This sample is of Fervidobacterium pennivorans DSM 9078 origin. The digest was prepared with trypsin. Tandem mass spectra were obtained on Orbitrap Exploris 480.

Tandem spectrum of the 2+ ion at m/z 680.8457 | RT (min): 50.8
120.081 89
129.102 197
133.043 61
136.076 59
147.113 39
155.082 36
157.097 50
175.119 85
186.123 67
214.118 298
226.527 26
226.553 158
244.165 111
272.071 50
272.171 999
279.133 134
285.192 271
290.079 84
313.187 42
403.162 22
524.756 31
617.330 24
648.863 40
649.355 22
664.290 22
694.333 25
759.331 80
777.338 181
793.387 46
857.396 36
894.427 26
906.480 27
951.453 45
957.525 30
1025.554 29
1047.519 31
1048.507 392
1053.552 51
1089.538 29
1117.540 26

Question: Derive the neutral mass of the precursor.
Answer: 1359.677 Da = 2 × (m/z − 1.00728).

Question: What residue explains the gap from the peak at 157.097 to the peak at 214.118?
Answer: Subtraction gives 57.021, which matches the residue mass of glycine (G) (57.021).

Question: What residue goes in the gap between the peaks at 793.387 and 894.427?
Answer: The two peaks differ by 101.040; this matches threonine (T), residue mass 101.048.

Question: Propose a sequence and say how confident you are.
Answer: VGGVPGTGTFTN(deam)PR
Confidence: 98%

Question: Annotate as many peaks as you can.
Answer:
Imm-F 120.081
a2 129.102
internal-PG 155.082
b2 157.097
y1 175.119
a3 186.123
b3 214.118
y2 272.171
a4 285.192
b4 313.187
y10²⁺ 524.756
y7 793.387
y8 894.427
y9 951.453
y10 1048.507

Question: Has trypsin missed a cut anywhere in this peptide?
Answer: Zero missed sites.